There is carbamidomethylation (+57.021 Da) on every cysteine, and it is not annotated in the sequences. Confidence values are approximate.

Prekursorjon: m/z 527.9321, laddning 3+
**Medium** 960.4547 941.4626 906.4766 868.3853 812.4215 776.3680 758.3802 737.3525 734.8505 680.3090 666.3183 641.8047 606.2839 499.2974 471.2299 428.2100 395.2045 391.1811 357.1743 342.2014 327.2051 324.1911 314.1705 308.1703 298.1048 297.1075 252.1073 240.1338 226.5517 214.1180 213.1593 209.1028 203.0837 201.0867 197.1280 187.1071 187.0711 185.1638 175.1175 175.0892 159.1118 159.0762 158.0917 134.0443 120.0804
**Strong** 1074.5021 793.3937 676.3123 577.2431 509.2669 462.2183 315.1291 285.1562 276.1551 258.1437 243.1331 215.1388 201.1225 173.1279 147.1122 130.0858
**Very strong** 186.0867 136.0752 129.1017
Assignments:
y(1)-H2O 129.1017
y(1)-NH3 130.0858
y(1) 147.1122
a(2) 173.1279
b(2) 201.1225
y(2)-H2O 258.1437
y(2) 276.1551
int. GNI 285.1562
int. VAH 308.1703
y(3) 391.1811
y(7) 2+ 395.2045
y(4) 462.2183
y(5) 577.2431
y(11) 2+ 606.2839
y(12) 2+ 641.8047
y(6) 676.3123
y(14) 2+ 734.8505
b(8)-NH3 776.3680
b(8) 793.3937
b(9) 906.4766
y(9) 960.4547
y(10) 1074.5021
Match: ISVAHNGNIVDADEK - very strong
Mods: none
Chemical formula: C66H108N20O25
Calculated monoisotopic mass: 1580.7794 Da
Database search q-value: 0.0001
Protein match: Amidophosphoribosyltransferase (purF, H9UES0)
Protein positions: 90-104
Observed mass: 1580.774 Da

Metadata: The specimen is from Fervidobacterium pennivorans DSM 9078. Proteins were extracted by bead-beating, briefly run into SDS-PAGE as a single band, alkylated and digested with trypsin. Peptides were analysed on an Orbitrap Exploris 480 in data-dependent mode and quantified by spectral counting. The sample: strain: DSM 9078; genome: CP003260. Proteolytic enzyme: trypsin. The instrument was Orbitrap Exploris 480.